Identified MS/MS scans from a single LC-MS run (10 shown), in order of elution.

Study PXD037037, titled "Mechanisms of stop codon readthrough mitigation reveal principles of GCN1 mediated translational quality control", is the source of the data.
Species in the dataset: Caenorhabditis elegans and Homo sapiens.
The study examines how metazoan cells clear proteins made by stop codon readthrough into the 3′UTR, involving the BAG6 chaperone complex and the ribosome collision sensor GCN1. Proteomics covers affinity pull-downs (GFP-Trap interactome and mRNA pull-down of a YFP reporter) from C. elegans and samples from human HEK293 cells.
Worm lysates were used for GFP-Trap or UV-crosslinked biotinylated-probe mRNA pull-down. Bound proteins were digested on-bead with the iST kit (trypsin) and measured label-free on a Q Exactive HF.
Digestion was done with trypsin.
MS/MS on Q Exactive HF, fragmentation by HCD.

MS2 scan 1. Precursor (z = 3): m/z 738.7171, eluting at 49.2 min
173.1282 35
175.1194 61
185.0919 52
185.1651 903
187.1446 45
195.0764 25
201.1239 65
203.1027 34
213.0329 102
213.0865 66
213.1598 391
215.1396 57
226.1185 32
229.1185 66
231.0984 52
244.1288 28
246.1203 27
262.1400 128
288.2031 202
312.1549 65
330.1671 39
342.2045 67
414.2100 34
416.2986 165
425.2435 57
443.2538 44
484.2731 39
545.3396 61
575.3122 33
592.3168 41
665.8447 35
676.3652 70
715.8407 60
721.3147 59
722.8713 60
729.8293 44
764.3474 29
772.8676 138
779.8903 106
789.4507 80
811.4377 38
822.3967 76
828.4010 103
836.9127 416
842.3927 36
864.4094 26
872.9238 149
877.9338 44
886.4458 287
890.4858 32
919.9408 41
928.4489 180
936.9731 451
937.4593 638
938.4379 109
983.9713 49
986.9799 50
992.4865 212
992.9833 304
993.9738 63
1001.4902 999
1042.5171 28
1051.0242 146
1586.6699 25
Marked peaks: 1001.4902 -> y16²⁺, 185.1651 -> a2, 936.9731 -> y15²⁺, 836.9127 -> y13²⁺, 213.1598 -> b2, 992.9833 -> y16-NH3²⁺, 886.4458 -> y14²⁺, 992.4865 -> y16-H2O²⁺, 928.4489 -> y15-NH3²⁺, 416.2986 -> y3, 1051.0242 -> y17²⁺, 779.8903 -> y12²⁺, 828.4010 -> y13-NH3²⁺, 342.2045 -> b3, 229.1185 -> VE internal, 213.0865 -> ET-H2O internal, 312.1549 -> VET-H2O internal, 201.1239 -> TV internal, 545.3396 -> y4, 722.8713 -> y11²⁺, 425.2435 -> b4-H2O, 231.0984 -> ET internal, 877.9338 -> y14-NH3²⁺, 443.2538 -> b4, 592.3168 -> y9²⁺, 330.1671 -> VET internal, 484.2731 -> y7²⁺, 811.4377 -> y6, 173.1282 -> TV-CO internal, 665.8447 -> y10²⁺, 203.1027 -> ET-CO internal, 1042.5171 -> y17-NH3²⁺
Possible sequences:
* LVETVNNNFSERHEEIRK (very strong)
Explained intensity: 68%
Organism: Caenorhabditis elegans
Residues the ladder does not order: S10-E11, H13-E14, I16-K18

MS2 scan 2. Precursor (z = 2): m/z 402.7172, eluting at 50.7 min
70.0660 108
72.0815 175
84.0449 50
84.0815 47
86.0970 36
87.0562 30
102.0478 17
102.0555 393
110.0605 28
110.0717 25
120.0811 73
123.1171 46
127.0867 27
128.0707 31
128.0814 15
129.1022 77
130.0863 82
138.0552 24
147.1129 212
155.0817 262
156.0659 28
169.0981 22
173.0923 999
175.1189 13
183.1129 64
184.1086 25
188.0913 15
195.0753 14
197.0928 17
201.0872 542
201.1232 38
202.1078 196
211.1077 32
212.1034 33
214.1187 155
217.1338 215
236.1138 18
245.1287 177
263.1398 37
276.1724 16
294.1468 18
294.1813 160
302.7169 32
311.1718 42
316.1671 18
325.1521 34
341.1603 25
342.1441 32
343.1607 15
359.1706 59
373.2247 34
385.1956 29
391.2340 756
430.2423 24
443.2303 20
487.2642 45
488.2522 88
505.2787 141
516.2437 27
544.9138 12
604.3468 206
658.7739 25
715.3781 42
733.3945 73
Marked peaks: 173.0923 -> a2, 391.2340 -> y3, 201.0872 -> b2, 102.0555 -> imm(E), 217.1338 -> PF-CO internal, 147.1129 -> y1, 604.3468 -> y5, 245.1287 -> PF internal, 72.0815 -> imm(V), 294.1813 -> y2, 214.1187 -> VN internal, 505.2787 -> y4, 70.0660 -> imm(P), 488.2522 -> y4-NH3, 130.0863 -> y1-NH3, 129.1022 -> y1-H2O, 733.3945 -> y6, 120.0811 -> imm(F), 359.1706 -> NPF internal, 84.0449 -> imm(E-H2O), 84.0815 -> imm(K-NH3), 487.2642 -> y4-H2O, 311.1718 -> VNP internal, 715.3781 -> y6-H2O, 325.1521 -> EVN-H2O internal, 373.2247 -> y3-H2O, 212.1034 -> NP internal, 87.0562 -> imm(N), 184.1086 -> NP-CO internal, 276.1724 -> y2-H2O, 343.1607 -> EVN internal
Possible sequences:
* AEVNPFK (very strong)
Explained intensity: 80%
Residues the ladder does not order: none

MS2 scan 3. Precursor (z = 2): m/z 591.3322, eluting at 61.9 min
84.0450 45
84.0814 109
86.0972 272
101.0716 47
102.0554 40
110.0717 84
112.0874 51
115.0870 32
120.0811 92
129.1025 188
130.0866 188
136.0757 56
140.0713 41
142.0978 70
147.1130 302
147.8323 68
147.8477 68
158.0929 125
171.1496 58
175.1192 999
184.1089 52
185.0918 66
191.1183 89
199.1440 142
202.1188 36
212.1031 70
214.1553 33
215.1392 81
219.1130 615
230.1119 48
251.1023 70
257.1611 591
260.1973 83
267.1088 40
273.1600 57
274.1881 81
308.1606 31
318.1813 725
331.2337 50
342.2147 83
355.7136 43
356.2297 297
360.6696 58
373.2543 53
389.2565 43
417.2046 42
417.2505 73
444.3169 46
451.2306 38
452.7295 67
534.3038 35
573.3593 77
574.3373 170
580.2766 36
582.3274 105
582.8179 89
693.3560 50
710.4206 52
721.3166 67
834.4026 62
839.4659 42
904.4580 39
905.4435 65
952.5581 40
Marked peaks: 147.1130 -> y1, 86.0972 -> imm(L/I), 130.0866 -> y1-NH3, 129.1025 -> y1-H2O, 84.0814 -> imm(K-NH3), 582.3274 -> p-H2O²⁺, 582.8179 -> p-NH3²⁺, 110.0717 -> imm(H), 260.1973 -> y2, 573.3593 -> y5, 212.1031 -> b2-H2O, 452.7295 -> b8-H2O²⁺, 721.3166 -> b6-NH3, 905.4435 -> b8-NH3, 834.4026 -> b7-NH3, 360.6696 -> b6-H2O²⁺, 710.4206 -> y6, 331.2337 -> y3, 230.1119 -> b2, 101.0716 -> a1, 444.3169 -> y4, 84.0450 -> imm(E-H2O), 355.7136 -> y6²⁺, 417.2046 -> b7-H2O²⁺, 839.4659 -> y7, 102.0554 -> imm(E), 952.5581 -> y8, 904.4580 -> b8-H2O, 451.2306 -> HELA internal, 202.1188 -> a2
Possible sequences:
* QTIEHELALK (very strong)
Explained intensity: 33%
Organism: Caenorhabditis elegans
Residues the ladder does not order: Q1-T2

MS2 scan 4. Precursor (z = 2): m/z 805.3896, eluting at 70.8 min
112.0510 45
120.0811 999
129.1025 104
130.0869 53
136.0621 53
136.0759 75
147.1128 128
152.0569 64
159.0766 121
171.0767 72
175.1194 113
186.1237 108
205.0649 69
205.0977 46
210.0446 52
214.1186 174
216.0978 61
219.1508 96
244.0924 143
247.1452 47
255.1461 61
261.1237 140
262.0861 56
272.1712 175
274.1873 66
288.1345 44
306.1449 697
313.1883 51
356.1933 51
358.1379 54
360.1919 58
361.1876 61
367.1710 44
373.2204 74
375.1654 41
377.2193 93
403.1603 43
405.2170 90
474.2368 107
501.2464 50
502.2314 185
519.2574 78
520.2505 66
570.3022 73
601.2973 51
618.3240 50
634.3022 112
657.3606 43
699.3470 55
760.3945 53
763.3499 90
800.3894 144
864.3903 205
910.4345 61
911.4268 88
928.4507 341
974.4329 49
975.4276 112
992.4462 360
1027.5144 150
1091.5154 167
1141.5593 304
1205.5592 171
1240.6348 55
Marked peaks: 120.0811 -> imm(F), 306.1449 -> b3, 992.4462 -> y8, 928.4507 -> y8-CH4SO, 1141.5593 -> y10-CH4SO, 864.3903 -> y7, 502.2314 -> b5-NH3, 272.1712 -> y2, 214.1186 -> VN internal, 1205.5592 -> y10, 1091.5154 -> y9, 1027.5144 -> y9-CH4SO, 800.3894 -> y7-CH4SO, 244.0924 -> EN internal, 159.0766 -> b2, 175.1194 -> y1, 634.3022 -> y5, 975.4276 -> y8-NH3, 186.1237 -> VN-CO internal, 219.1508 -> FV-CO internal, 377.2193 -> a4, 405.2170 -> b4, 519.2574 -> b5, 373.2204 -> y3, 570.3022 -> y5-CH4SO, 520.2505 -> y4, 216.0978 -> EN-CO internal, 361.1876 -> FVN internal, 255.1461 -> y2-NH3, 262.0861 -> NM[Oxidation] internal, 699.3470 -> y6-CH4SO, 1240.6348 -> y11-CH4SO, 601.2973 -> b6-NH3, 313.1883 -> VNV internal, 356.1933 -> y3-NH3, 618.3240 -> b6, 501.2464 -> b5-H2O, 974.4329 -> y8-H2O, 247.1452 -> FV internal, 205.0977 -> GF internal, 288.1345 -> b3-H2O
Possible sequences:
* TGFVNVQTENM[Oxidation]TPR (very strong)
Explained intensity: 79%
Organism: Caenorhabditis elegans
Residues the ladder does not order: T1-G2, T8-E9

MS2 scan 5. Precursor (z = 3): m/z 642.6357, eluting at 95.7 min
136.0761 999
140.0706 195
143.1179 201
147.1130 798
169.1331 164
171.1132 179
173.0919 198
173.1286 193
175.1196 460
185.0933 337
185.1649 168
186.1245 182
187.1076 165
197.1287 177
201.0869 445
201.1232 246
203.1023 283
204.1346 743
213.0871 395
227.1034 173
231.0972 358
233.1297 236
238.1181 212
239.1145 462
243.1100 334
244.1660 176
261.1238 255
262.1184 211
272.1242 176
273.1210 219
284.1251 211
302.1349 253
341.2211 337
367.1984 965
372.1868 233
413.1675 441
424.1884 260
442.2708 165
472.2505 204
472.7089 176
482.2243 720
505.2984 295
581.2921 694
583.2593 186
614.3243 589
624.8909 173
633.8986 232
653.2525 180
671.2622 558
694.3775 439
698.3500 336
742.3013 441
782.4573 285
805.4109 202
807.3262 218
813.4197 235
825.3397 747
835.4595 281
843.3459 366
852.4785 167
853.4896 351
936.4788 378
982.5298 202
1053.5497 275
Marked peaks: 136.0761 -> imm(Y), 367.1984 -> y3, 147.1130 -> y1, 825.3397 -> b8-H2O, 204.1346 -> y2, 482.2243 -> y4, 581.2921 -> y5, 671.2622 -> b6, 239.1145 -> b2, 742.3013 -> b7, 694.3775 -> y6, 213.0871 -> TE-H2O internal, 936.4788 -> y8, 843.3459 -> b8, 231.0972 -> TE internal, 341.2211 -> QLV internal, 243.1100 -> NQ internal, 203.1023 -> TE-CO internal, 262.1184 -> FN internal, 805.4109 -> y7-NH3, 173.0919 -> AT internal, 186.1245 -> y2-H2O, 653.2525 -> b6-H2O, 187.1076 -> y2-NH3
Possible sequences:
* HTETSDATFNQLVDYGK (very strong)
Explained intensity: 53%
Organism: Caenorhabditis elegans
Residues the ladder does not order: H1-T2, E3-D6, N10-Q11

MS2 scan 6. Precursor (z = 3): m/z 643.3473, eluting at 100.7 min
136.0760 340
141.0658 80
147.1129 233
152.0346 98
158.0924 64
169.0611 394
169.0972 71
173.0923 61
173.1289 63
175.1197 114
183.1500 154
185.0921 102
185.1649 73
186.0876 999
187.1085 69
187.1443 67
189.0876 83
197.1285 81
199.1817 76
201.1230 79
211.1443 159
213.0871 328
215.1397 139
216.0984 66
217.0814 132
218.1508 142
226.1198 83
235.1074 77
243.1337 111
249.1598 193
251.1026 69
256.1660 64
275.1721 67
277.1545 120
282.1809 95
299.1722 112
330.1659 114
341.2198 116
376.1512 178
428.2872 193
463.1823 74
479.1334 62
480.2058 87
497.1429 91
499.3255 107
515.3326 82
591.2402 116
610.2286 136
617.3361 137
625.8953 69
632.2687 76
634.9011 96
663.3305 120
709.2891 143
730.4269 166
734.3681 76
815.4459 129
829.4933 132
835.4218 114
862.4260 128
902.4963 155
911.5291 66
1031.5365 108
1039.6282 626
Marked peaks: 186.0876 -> b2, 1039.6282 -> y9, 169.0611 -> b2-NH3, 136.0760 -> imm(Y), 147.1129 -> y1, 376.1512 -> PDY internal, 730.4269 -> y6, 617.3361 -> y5, 829.4933 -> y7, 815.4459 -> y14²⁺, 591.2402 -> PDYSQ internal, 299.1722 -> b3, 463.1823 -> PDYS internal, 158.0924 -> a2
Possible sequences:
* GQLPDYSQPIVLNAERK (strong)
Explained intensity: 41%
Organism: Caenorhabditis elegans
Residues the ladder does not order: G1-Q2, P4-Q8, P9-I10, N13-R16

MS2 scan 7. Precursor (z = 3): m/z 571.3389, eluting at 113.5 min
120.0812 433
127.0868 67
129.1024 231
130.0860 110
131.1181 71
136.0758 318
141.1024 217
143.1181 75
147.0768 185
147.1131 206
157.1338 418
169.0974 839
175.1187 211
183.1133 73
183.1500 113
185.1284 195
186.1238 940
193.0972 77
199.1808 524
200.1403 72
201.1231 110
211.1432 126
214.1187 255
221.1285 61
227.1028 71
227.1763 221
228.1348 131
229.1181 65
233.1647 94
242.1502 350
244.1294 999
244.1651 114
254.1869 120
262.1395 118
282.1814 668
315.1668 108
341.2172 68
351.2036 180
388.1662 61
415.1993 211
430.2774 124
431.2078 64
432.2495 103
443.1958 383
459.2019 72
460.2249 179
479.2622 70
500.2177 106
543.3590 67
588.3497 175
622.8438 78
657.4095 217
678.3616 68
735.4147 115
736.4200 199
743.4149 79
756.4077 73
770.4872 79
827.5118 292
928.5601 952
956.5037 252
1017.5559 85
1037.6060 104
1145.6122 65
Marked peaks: 244.1294 -> y2-H2O, 199.1808 -> a2, 129.1024 -> y1-H2O, 227.1763 -> b2, 147.1131 -> y1, 262.1395 -> y2, 130.0860 -> y1-NH3, 432.2495 -> y4, 1017.5559 -> y10, 743.4149 -> y14²⁺, 622.8438 -> y12²⁺, 678.3616 -> y13-NH3²⁺, 1145.6122 -> y11
Possible sequences:
* LLLQVQDASKAIAVDK (strong)
Explained intensity: 21%
Residues the ladder does not order: L3-Q4, D7-I12, A13-V14

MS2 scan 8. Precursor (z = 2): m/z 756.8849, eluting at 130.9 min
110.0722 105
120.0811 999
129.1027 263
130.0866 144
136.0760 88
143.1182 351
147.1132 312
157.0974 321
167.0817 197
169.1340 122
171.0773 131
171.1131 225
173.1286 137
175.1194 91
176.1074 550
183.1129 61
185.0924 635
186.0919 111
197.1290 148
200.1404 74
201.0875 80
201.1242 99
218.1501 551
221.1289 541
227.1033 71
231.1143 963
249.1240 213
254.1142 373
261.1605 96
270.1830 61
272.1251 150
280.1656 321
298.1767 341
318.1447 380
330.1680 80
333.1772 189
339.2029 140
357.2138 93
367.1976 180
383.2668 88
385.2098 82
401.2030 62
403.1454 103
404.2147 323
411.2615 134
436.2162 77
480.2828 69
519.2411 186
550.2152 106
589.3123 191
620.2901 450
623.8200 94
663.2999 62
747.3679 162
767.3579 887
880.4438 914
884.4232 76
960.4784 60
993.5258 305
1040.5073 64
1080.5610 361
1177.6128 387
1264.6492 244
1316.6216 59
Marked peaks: 120.0811 -> imm(F), 231.1143 -> b2-H2O, 880.4438 -> y8, 767.3579 -> y7, 185.0924 -> SP internal, 218.1501 -> y2, 221.1289 -> a2, 620.2901 -> y6, 1177.6128 -> y11, 318.1447 -> b3-H2O, 254.1142 -> SPS-H2O internal, 1080.5610 -> y10, 298.1767 -> PSI internal, 404.2147 -> y4, 280.1656 -> PSI-H2O internal, 157.0974 -> SP-CO internal, 147.1132 -> y1, 993.5258 -> y9, 129.1027 -> y1-H2O, 1264.6492 -> y12, 249.1240 -> b2, 167.0817 -> SP-H2O internal, 589.3123 -> y11²⁺, 333.1772 -> y3, 519.2411 -> y5, 272.1251 -> SPS internal, 130.0866 -> y1-NH3, 411.2615 -> PSIL internal, 403.1454 -> TDAD internal, 201.1242 -> y2-NH3, 261.1605 -> LF internal, 623.8200 -> y12-H2O²⁺, 385.2098 -> SPSI internal, 200.1404 -> y2-H2O
Possible sequences:
* FTSPSILFTDADAK (very strong)
Explained intensity: 76%
Organism: Caenorhabditis elegans
Residues the ladder does not order: F1-T2

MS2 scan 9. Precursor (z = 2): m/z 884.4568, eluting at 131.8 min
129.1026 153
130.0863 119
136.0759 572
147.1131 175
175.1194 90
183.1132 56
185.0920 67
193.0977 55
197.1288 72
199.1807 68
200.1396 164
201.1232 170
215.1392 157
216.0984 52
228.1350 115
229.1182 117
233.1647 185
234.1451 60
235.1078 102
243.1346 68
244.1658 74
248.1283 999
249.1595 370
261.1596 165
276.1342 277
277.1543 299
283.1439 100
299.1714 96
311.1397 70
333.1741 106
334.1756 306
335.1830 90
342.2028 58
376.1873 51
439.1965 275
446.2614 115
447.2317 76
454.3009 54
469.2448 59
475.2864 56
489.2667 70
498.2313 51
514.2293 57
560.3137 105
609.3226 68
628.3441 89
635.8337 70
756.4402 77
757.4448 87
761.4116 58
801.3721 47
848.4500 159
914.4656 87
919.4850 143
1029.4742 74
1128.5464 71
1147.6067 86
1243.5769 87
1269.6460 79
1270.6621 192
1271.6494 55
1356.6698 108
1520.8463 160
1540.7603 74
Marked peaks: 200.1396 -> a2, 228.1350 -> b2, 1356.6698 -> y12, 299.1714 -> b3, 175.1194 -> y1, 1243.5769 -> y11, 914.4656 -> y8, 1029.4742 -> y9, 1540.7603 -> y14, 1128.5464 -> y10, 469.2448 -> y4-H2O, 801.3721 -> y7
Possible sequences:
* QVAILDVDIC[Carbamidomethyl]GPSQPR (strong)
Explained intensity: 13%
Organism: Caenorhabditis elegans
Residues the ladder does not order: Q1-V2, C10-P15

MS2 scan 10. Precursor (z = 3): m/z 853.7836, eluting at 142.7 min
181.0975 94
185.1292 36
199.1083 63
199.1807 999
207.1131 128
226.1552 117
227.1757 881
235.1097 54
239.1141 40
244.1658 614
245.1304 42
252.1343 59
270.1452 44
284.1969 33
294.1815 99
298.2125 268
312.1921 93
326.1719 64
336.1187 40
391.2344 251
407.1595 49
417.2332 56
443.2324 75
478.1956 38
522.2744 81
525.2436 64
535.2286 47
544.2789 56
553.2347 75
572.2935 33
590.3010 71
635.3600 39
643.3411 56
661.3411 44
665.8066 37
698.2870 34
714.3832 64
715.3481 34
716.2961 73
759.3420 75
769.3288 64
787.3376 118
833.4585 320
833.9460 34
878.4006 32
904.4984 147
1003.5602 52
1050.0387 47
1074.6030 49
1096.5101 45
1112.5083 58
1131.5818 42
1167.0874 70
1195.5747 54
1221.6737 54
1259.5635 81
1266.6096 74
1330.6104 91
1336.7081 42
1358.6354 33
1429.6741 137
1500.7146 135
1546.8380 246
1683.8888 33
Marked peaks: 199.1807 -> a2, 227.1757 -> b2, 244.1658 -> y2, 833.4585 -> y7, 298.2125 -> b3, 391.2344 -> y3, 1546.8380 -> y14, 904.4984 -> y8, 207.1131 -> AY-CO internal, 226.1552 -> y2-H2O, 294.1815 -> PTL-H2O internal, 181.0975 -> PT-H2O internal, 312.1921 -> PTL internal, 522.2744 -> y4, 443.2324 -> PTLM internal, 590.3010 -> PTLMF internal, 1167.0874 -> y22²⁺, 326.1719 -> PLD internal, 199.1083 -> PT internal, 252.1343 -> APT-H2O internal, 544.2789 -> PLDFA internal, 643.3411 -> PLDFAV internal, 417.2332 -> y7²⁺, 1221.6737 -> y11, 235.1097 -> AY internal, 1003.5602 -> y9, 1074.6030 -> y10, 407.1595 -> AYGD internal, 1050.0387 -> y20²⁺, 270.1452 -> APT internal, 1336.7081 -> y12, 245.1304 -> LM internal, 239.1141 -> TH internal, 336.1187 -> YGD internal, 635.3600 -> y5, 185.1292 -> LA internal, 1683.8888 -> y15
Possible sequences:
* ILAYGDAATHPLDFAVAPTLMFPK (very strong)
Explained intensity: 77%
Organism: Caenorhabditis elegans
Residues the ladder does not order: G5-T9, P11-L12, P18-T19, P23-K24